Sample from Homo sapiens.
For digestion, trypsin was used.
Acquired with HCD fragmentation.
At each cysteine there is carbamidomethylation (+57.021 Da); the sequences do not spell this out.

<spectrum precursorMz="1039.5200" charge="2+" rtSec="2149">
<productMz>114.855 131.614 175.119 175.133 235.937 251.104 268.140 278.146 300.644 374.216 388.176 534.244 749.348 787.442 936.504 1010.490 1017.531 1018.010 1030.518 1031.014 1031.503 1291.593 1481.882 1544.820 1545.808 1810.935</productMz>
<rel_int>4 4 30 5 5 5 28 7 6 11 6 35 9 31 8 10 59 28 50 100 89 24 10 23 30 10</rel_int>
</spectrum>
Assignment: (pyro)-QRHESQQLATETQALAQR, 0.90
Modifications: cyclisation to pyroglutamate on the N-terminus
Calculated monoisotopic mass: 2077.0301 Da
Taxon: Homo sapiens
Neutral mass: 2077.025 Da
Residues whose order the peaks leave open: Q1-R2, H3-E4, S5-A9, T10-E11, T12-L15, A16-Q17
Labelled peaks: 175.119 y1, 268.140 b2, 374.216 y3, 388.176 b3-NH3, 534.244 b4, 787.442 y7, 1017.531 y9, 1030.518 precursor-H2O^2+, 1031.014 precursor-NH3^2+, 1291.593 b11, 1544.820 y14, 1810.935 y16